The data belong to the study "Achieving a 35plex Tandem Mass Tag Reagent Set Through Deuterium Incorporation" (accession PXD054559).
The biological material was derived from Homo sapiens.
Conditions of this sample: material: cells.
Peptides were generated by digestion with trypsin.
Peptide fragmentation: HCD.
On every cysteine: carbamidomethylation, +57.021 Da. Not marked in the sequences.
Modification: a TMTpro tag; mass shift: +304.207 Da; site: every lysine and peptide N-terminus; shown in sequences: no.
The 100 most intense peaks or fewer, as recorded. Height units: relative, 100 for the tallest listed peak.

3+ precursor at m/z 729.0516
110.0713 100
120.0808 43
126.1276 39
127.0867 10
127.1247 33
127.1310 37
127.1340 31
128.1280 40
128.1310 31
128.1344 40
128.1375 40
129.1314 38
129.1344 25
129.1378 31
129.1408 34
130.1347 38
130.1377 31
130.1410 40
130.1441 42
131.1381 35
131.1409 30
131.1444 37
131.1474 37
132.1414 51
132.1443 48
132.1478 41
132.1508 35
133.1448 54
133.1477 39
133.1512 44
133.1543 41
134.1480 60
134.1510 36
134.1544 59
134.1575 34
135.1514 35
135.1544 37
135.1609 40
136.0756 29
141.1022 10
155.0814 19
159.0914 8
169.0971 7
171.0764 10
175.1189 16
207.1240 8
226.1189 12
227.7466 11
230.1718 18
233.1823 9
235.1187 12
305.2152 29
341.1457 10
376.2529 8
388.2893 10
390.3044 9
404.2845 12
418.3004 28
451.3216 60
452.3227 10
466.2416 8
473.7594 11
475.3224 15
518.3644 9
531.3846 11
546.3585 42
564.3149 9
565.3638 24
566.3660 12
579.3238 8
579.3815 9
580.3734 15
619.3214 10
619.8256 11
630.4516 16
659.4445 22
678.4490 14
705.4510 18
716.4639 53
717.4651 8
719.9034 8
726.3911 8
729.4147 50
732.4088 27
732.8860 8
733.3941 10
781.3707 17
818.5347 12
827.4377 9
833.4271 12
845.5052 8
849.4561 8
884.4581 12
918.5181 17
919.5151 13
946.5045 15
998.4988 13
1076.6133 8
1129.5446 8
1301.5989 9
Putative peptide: LGALGPAGDMNGTFLYQR, 0.99
Molecular formula: C91[13C]7H154N24[15N]2O28S; Calculated monoisotopic mass: 2184.1322 Da; Precursor error: +0.3 ppm; Share of listed intensity explained: 72%; Backbone bonds with an ion: 14 of 17; From protein: NHS-like protein 1 (NHSL1, Q5SYE7); Residues: 345-362; Taxon: Homo sapiens; Order taken from the database: P6-A7, G8-D9, Y16-Q17
Peak annotations: y1 175.1189 | y3 466.2416 | y4 579.3238 | y5 726.3911 | y6 827.4377 | y7 884.4581 | y8 998.4988 | y9 1129.5446 | y11 1301.5989 | b1 418.3004 | b2 475.3224 | b3 546.3585 | b4 659.4445 | b5 716.4639 | a1 390.3044 | a3 518.3644 | internal GPA 226.1189 | internal PAGD 341.1457 | immonium F 120.0808 | immonium Y 136.0756 | whole tag 305.2152 | reporter 126.1276 | reporter 127.1247 | reporter 127.1310 | reporter 127.1340 | reporter 128.1280 | reporter 128.1310 | reporter 128.1344 | reporter 128.1375 | reporter 129.1314 | reporter 129.1344 | reporter 129.1378 | reporter 129.1408 | reporter 130.1347 | reporter 130.1377 | reporter 130.1410 | reporter 130.1441 | reporter 131.1381 | reporter 131.1409 | reporter 131.1444 | reporter 131.1474 | reporter 132.1414 | reporter 132.1443 | reporter 132.1478 | reporter 132.1508 | reporter 133.1448 | reporter 133.1477 | reporter 133.1512 | reporter 133.1543 | reporter 134.1480 | reporter 134.1510 | reporter 134.1544 | reporter 134.1575 | reporter 135.1514 | reporter 135.1544 | reporter 135.1609 | b5 isotope 717.4651